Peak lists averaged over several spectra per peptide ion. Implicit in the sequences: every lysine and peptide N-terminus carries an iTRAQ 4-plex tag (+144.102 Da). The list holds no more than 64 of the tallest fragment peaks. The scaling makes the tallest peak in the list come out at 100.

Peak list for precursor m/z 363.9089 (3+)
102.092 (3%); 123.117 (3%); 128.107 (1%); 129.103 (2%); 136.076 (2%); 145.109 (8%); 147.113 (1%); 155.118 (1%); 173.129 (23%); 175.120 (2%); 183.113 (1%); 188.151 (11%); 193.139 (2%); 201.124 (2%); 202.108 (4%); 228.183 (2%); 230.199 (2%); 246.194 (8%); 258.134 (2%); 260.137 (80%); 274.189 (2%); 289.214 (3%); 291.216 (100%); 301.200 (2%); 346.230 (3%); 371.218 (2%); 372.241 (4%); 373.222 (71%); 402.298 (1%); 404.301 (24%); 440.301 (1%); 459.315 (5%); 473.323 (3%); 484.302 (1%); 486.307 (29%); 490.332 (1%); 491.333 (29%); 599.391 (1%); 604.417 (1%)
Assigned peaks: tag ion (145.109) | int. IS-CO (173.129) | int. IS-H2O (183.113) | int. IS (201.124) | b1 (260.137) | y1-NH3 (274.189) | y1 (291.216) | b2 (373.222) | y2 (404.301) | y3-H2O (473.323) | b3 (486.307) | y3 (491.333) | b4 (599.391) | y4 (604.417)
Matches:
#1 DLLISLK (99%)
Modifications: only the fixed ones
Stretches of unproven order: none

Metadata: The origin of the sample is Plasmodium falciparum. Spectra were acquired by HCD fragmentation.